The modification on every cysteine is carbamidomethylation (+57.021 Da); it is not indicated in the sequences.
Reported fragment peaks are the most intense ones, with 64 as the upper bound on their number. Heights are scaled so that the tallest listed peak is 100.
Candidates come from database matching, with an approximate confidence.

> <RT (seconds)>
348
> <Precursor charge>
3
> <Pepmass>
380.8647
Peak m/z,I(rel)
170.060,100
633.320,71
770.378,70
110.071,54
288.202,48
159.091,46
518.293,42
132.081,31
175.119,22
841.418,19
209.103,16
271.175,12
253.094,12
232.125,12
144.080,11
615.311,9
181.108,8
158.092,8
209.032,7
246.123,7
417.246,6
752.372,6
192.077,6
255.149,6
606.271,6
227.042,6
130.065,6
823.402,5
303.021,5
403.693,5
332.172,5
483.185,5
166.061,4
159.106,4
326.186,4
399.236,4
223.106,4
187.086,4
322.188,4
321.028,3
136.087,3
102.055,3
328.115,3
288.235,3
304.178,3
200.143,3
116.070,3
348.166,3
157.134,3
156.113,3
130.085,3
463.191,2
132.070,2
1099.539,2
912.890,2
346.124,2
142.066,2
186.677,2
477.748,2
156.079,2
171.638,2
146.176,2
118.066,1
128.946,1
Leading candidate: WIAHDTEIR
Conf.: high
PTMs: none
Molecular formula: C51H77N15O15
Monoisotopic mass: 1139.5724 Da
Error: -0.1 ppm
Bond coverage: 7 of 8
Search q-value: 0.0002
Precursor neutral mass: 1139.572 Da
Interpreted peaks:
102.055,Imm-E
110.071,Imm-H
158.092,y1-NH3
159.091,Imm-W
175.119,y1
181.108,internal AH-CO
209.103,internal AH
253.094,internal HD
271.175,y2-NH3
288.202,y2
322.188,internal IAH
328.115,internal DTE-H2O
346.124,internal DTE
399.236,y3-H2O
417.246,y3
483.185,internal HDTE
518.293,y4
615.311,y5-H2O
633.320,y5
752.372,y6-H2O
770.378,y6
823.402,y7-H2O
841.418,y7

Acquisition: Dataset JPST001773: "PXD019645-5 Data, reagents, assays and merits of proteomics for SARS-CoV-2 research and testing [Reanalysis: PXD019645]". The enzyme used for digestion was trypsin. MS used: Orbitrap Fusion Lumos.